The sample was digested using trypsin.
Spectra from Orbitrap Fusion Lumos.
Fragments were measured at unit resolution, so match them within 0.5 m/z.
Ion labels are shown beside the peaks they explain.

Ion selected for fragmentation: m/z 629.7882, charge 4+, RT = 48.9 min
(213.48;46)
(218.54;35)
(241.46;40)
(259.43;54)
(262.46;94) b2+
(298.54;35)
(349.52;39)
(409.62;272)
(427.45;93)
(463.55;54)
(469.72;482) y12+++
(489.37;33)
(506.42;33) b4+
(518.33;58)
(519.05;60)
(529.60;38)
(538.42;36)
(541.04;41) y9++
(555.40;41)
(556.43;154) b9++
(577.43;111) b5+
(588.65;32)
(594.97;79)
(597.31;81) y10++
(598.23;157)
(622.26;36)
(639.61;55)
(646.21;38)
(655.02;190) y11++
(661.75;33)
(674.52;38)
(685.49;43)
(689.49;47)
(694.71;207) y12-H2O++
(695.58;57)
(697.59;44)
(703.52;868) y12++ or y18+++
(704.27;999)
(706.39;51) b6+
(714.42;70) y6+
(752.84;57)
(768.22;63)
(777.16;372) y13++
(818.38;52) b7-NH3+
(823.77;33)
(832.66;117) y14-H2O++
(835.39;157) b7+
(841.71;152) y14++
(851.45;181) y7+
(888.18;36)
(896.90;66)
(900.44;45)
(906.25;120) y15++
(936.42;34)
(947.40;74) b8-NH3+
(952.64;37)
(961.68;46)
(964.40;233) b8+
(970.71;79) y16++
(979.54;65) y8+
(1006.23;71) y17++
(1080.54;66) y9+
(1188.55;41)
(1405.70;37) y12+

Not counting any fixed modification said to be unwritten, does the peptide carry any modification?
Yes, it has oxidation on M1.

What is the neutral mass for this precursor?
Result 2515.124 Da; calc: (m/z − 1.00728) × 4.

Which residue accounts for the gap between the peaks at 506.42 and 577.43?
The observed gap, 71.01, agrees with the residue mass of alanine (A), 71.04.

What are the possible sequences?
M(+15.99)NFPAEEEFPDLTKHNNHMAK (high, 99%)